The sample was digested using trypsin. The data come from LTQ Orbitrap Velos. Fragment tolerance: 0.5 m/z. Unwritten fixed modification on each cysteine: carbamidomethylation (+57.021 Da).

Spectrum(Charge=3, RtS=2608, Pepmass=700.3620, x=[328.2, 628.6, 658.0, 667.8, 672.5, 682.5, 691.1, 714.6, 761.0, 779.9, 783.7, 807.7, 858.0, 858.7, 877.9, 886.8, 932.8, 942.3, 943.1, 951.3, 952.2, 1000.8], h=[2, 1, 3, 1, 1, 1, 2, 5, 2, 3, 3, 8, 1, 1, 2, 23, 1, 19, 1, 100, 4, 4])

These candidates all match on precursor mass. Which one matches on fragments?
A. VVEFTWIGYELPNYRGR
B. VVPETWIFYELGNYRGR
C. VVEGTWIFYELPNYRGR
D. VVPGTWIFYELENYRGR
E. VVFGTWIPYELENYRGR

Option: C; peptide: VVEGTWIFYELPNYRGR. Matched b and y fragment ions: 5 for A, 2 for B, 10 for C, 2 for D and 3 for E.

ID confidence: 99%
Fragment matches: 658.0 y10(2+), 714.6 y11(2+), 807.7 y12(2+), 886.8 y14(2+), 951.3 y15(2+), 1000.8 y16(2+), 672.5 b6, 942.3 y15-H2O(2+)